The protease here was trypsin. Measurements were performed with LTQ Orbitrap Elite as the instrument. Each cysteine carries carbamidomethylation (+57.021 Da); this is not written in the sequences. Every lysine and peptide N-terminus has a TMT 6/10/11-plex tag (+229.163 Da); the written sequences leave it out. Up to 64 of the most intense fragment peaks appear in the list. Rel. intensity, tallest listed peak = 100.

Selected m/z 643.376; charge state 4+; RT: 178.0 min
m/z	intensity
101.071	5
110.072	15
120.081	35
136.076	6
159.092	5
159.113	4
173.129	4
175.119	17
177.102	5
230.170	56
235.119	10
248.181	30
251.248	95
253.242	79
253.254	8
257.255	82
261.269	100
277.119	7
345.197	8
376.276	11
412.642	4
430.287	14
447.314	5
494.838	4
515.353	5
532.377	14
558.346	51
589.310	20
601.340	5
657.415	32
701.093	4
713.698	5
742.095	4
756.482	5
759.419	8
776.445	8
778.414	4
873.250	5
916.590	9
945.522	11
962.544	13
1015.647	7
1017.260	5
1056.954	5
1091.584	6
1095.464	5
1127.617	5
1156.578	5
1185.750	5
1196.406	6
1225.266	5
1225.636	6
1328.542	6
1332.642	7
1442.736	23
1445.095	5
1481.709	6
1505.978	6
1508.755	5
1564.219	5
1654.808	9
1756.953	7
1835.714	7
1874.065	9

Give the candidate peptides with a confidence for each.
DKLTVIGFFESVEDKR 0.99

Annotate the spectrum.
imm. F: 120.081
y(1): 175.119
cleaved tag: 230.170
b(1): 345.197
y(2)-NH3: 515.353
y(2): 532.377
y(4)-NH3: 759.419
y(4): 776.445
y(11)(2+): 778.414
b(4): 916.590
y(6)-NH3: 945.522
y(6): 962.544
b(5): 1015.647
y(7): 1091.584
b(7): 1185.750
y(10): 1442.736